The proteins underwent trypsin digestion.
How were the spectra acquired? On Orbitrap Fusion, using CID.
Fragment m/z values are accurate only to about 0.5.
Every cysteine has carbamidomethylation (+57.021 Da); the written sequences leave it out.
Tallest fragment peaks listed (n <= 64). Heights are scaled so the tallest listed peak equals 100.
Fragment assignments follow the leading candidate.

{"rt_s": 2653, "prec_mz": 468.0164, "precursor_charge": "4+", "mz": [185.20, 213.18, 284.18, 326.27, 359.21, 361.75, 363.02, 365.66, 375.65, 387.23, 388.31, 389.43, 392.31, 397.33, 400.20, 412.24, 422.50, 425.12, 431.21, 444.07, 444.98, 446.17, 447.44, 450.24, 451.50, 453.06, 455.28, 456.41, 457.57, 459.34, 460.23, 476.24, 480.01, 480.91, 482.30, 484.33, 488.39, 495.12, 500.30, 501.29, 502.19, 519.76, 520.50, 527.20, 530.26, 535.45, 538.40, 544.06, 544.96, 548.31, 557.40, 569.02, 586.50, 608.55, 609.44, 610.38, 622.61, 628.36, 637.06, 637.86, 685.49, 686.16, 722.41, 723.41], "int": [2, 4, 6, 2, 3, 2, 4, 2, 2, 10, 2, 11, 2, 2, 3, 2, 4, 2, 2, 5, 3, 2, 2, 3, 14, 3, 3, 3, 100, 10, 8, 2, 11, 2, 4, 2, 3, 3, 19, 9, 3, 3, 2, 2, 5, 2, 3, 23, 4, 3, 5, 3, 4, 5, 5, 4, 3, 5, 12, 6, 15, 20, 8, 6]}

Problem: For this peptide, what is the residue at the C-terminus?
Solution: R (arginine).

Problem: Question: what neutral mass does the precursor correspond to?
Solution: 1868.036 Da. Working: subtract the proton mass 1.00728 from the m/z, then multiply by 4.

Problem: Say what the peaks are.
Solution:
- y3, 459.34
- y8^2, 480.01
- y9^2, 544.06
- y11^2, 637.06
- y12^2, 685.49
- y12^3, 457.57
- b4, 387.23
- b5, 500.30
- y12-18^3, 451.50
- b4 M+1, 388.31
- b5 M+1, 501.29

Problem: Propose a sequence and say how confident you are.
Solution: LSDALPGEQDIASIKRR, high

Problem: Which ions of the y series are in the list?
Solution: y3, y8, y9, y11 and y12.